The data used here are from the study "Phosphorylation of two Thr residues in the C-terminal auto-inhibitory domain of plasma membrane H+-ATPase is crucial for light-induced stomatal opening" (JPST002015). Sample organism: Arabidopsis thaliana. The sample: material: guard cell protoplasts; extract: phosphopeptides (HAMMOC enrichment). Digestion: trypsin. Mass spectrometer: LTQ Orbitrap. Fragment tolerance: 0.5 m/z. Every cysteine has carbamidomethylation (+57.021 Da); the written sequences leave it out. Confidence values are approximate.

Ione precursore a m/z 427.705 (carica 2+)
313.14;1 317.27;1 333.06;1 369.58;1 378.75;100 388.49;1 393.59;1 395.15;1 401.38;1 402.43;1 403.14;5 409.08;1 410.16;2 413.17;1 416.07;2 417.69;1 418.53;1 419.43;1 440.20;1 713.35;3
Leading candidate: AS[Phospho]AEVLGK
Certainty: 0.90
Modifications: phosphorylation on S2; Elemental formula: C33H60N9O15P; Calculated mass: 853.3946 Da; Intensity explained: 78%; Cleavages seen: 0 of 7; Measured neutral mass: 853.395 Da
Labelled peaks:
* 378.75 = precursor-98(2+)
* 440.20 = b5-98